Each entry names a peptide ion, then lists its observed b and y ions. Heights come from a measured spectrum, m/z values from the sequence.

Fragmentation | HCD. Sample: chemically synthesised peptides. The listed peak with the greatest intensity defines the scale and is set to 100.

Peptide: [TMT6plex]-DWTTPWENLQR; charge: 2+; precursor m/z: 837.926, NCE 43
m/z:175.119 | RelativeIntensity:45 | id:y1
m/z:303.178 | RelativeIntensity:8 | id:y2
m/z:345.197 | RelativeIntensity:100 | id:b1
m/z:416.262 | RelativeIntensity:8 | id:y3
m/z:530.305 | RelativeIntensity:23 | id:y4
m/z:531.276 | RelativeIntensity:26 | id:b2
m/z:632.324 | RelativeIntensity:28 | id:b3
m/z:659.347 | RelativeIntensity:4 | id:y5
m/z:733.372 | RelativeIntensity:33 | id:b4
m/z:845.426 | RelativeIntensity:3 | id:y6
m/z:942.479 | RelativeIntensity:16 | id:y7
m/z:1016.504 | RelativeIntensity:4 | id:b6
m/z:1043.527 | RelativeIntensity:2 | id:y8
m/z:1144.575 | RelativeIntensity:3 | id:y9
m/z:1330.654 | RelativeIntensity:6 | id:y10

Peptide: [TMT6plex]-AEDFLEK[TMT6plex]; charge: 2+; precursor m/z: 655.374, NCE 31
m/z:301.207 | RelativeIntensity:20 | id:b1
m/z:376.276 | RelativeIntensity:36 | id:y1
m/z:430.250 | RelativeIntensity:23 | id:b2
m/z:505.318 | RelativeIntensity:27 | id:y2
m/z:545.277 | RelativeIntensity:100 | id:b3
m/z:618.402 | RelativeIntensity:19 | id:y3
m/z:692.345 | RelativeIntensity:27 | id:b4
m/z:765.471 | RelativeIntensity:84 | id:y4
m/z:805.429 | RelativeIntensity:31 | id:b5
m/z:880.498 | RelativeIntensity:25 | id:y5
m/z:934.472 | RelativeIntensity:43 | id:b6
m/z:1009.540 | RelativeIntensity:27 | id:y6

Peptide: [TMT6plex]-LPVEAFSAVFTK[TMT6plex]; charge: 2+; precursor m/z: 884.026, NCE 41
m/z:343.254 | RelativeIntensity:100 | id:b1
m/z:376.276 | RelativeIntensity:37 | id:y1
m/z:440.307 | RelativeIntensity:11 | id:b2
m/z:477.323 | RelativeIntensity:38 | id:y2
m/z:539.375 | RelativeIntensity:12 | id:b3
m/z:624.392 | RelativeIntensity:49 | id:y3
m/z:668.418 | RelativeIntensity:26 | id:b4
m/z:723.460 | RelativeIntensity:20 | id:y4
m/z:739.455 | RelativeIntensity:16 | id:b5
m/z:794.497 | RelativeIntensity:13 | id:y5
m/z:881.529 | RelativeIntensity:17 | id:y6
m/z:886.524 | RelativeIntensity:8 | id:b6
m/z:973.556 | RelativeIntensity:9 | id:b7
m/z:1028.598 | RelativeIntensity:9 | id:y7
m/z:1044.593 | RelativeIntensity:8 | id:b8
m/z:1099.635 | RelativeIntensity:7 | id:y8
m/z:1143.661 | RelativeIntensity:5 | id:b9
m/z:1228.677 | RelativeIntensity:4 | id:y9
m/z:1290.729 | RelativeIntensity:1 | id:b10
m/z:1327.746 | RelativeIntensity:1 | id:y10
m/z:1424.799 | RelativeIntensity:10 | id:y11

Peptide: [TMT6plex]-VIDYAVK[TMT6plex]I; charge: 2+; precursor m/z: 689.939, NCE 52
m/z:329.239 | RelativeIntensity:82 | id:b1
m/z:330.236 | RelativeIntensity:6 | id:y4(2+)
m/z:442.323 | RelativeIntensity:18 | id:b2
m/z:489.360 | RelativeIntensity:13 | id:y2
m/z:557.350 | RelativeIntensity:100 | id:b3
m/z:588.428 | RelativeIntensity:5 | id:y3
m/z:659.465 | RelativeIntensity:3 | id:y4
m/z:720.413 | RelativeIntensity:17 | id:b4
m/z:791.450 | RelativeIntensity:8 | id:b5

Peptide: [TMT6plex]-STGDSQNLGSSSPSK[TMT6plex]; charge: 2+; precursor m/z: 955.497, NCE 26
m/z:376.276 | RelativeIntensity:14 | id:y1
m/z:560.361 | RelativeIntensity:57 | id:y3
m/z:590.298 | RelativeIntensity:100 | id:b4
m/z:647.393 | RelativeIntensity:29 | id:y4
m/z:734.425 | RelativeIntensity:14 | id:y5
m/z:878.478 | RelativeIntensity:43 | id:y7
m/z:919.432 | RelativeIntensity:14 | id:b7
m/z:991.562 | RelativeIntensity:14 | id:y8
m/z:1032.516 | RelativeIntensity:29 | id:b8
m/z:1320.696 | RelativeIntensity:71 | id:y11
m/z:1350.633 | RelativeIntensity:29 | id:b12

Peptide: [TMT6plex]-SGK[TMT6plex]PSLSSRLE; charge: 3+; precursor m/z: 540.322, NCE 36
m/z:148.060 | RelativeIntensity:33 | id:y1
m/z:261.145 | RelativeIntensity:33 | id:y2
m/z:317.202 | RelativeIntensity:21 | id:b1
m/z:366.244 | RelativeIntensity:100 | id:b3(2+)
m/z:374.224 | RelativeIntensity:8 | id:b2
m/z:458.287 | RelativeIntensity:42 | id:b5(2+)
m/z:504.278 | RelativeIntensity:8 | id:y4
m/z:514.829 | RelativeIntensity:79 | id:b6(2+)
m/z:558.345 | RelativeIntensity:71 | id:b7(2+)
m/z:591.310 | RelativeIntensity:17 | id:y5
m/z:601.861 | RelativeIntensity:46 | id:b8(2+)
m/z:623.372 | RelativeIntensity:8 | id:y9(2+)
m/z:651.883 | RelativeIntensity:33 | id:y10(2+)
m/z:704.394 | RelativeIntensity:12 | id:y6
m/z:791.426 | RelativeIntensity:12 | id:y7
m/z:888.479 | RelativeIntensity:71 | id:y8

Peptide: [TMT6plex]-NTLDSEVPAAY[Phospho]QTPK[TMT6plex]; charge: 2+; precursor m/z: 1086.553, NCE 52
m/z:344.213 | RelativeIntensity:82 | id:b1
m/z:376.276 | RelativeIntensity:44 | id:y1
m/z:445.261 | RelativeIntensity:56 | id:b2
m/z:473.328 | RelativeIntensity:58 | id:y2
m/z:558.345 | RelativeIntensity:17 | id:b3
m/z:673.372 | RelativeIntensity:100 | id:b4
m/z:760.404 | RelativeIntensity:30 | id:b5
m/z:889.446 | RelativeIntensity:33 | id:b6

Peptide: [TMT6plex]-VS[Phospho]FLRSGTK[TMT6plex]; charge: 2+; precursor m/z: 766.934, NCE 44
m/z:329.239 | RelativeIntensity:100 | id:b1
m/z:376.276 | RelativeIntensity:97 | id:y1
m/z:389.243 | RelativeIntensity:6 | id:y5(2+)
m/z:445.785 | RelativeIntensity:6 | id:y6(2+)
m/z:477.323 | RelativeIntensity:30 | id:y2
m/z:519.319 | RelativeIntensity:21 | id:y7(2+)
m/z:534.345 | RelativeIntensity:56 | id:y3
m/z:621.377 | RelativeIntensity:95 | id:y4
m/z:777.478 | RelativeIntensity:8 | id:y5
m/z:890.562 | RelativeIntensity:4 | id:y6
m/z:1037.630 | RelativeIntensity:8 | id:y7